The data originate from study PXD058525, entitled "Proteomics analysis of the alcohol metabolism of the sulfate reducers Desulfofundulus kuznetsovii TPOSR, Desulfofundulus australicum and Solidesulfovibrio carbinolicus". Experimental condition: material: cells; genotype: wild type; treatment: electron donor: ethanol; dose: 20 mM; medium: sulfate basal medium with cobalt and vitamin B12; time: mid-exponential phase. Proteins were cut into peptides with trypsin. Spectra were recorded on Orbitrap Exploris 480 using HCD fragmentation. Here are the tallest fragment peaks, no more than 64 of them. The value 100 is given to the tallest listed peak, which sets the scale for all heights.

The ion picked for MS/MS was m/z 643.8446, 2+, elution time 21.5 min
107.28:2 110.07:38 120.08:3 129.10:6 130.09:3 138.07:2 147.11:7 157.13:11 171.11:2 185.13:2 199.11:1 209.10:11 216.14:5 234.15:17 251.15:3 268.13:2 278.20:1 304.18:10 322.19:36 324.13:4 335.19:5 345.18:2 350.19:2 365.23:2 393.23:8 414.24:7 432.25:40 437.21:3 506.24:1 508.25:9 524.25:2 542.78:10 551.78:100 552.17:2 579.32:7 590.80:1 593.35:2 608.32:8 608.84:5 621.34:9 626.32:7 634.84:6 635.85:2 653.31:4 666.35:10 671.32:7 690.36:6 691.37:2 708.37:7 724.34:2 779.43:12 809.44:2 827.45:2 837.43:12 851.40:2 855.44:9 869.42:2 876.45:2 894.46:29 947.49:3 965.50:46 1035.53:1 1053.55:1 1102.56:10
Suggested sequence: ALHADLSFPTSK
Certainty: high
Modifications: none
Chemical formula: C58H91N15O18
Intensity explained: 91%
Bond coverage: 11 of 11
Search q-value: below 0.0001
Precursor neutral mass: 1285.675 Da
Ion assignments:
107.28 2 unknown
110.07 38 immonium H
120.08 3 immonium F
129.10 6 y1-H2O
130.09 3 y1-NH3
138.07 2 unknown
147.11 7 y1
157.13 11 a2
171.11 2 internal PT-CO
185.13 2 b2
199.11 1 internal PT
209.10 11 internal HA
216.14 5 y2-H2O
234.15 17 y2
251.15 3 internal LH
268.13 2 unknown
278.20 1 unknown
304.18 10 b3-H2O
322.19 36 b3
324.13 4 internal HAD
335.19 5 y3
345.18 2 unknown
350.19 2 unknown
365.23 2 a4
393.23 8 b4
414.24 7 y4-H2O
432.25 40 y4
437.21 3 internal LHAD
506.24 1 unknown
508.25 9 b5
524.25 2 unknown
542.78 10 y10-H2O 2+
551.78 100 y10 2+
552.17 2 unknown
579.32 7 y5
590.80 1 unknown
593.35 2 a6
608.32 8 y11 2+
608.84 5 unknown
621.34 9 b6
626.32 7 unknown
634.84 6 precursor-H2O 2+
635.85 2 unknown
653.31 4 unknown
666.35 10 y6
671.32 7 unknown
690.36 6 b7-H2O
691.37 2 unknown
708.37 7 b7
724.34 2 unknown
779.43 12 y7
809.44 2 unknown
827.45 2 a8
837.43 12 b8-H2O
851.40 2 unknown
855.44 9 b8
869.42 2 unknown
876.45 2 y8-H2O
894.46 29 y8
947.49 3 y9-H2O
965.50 46 y9
1035.53 1 b10-H2O
1053.55 1 b10
1102.56 10 y10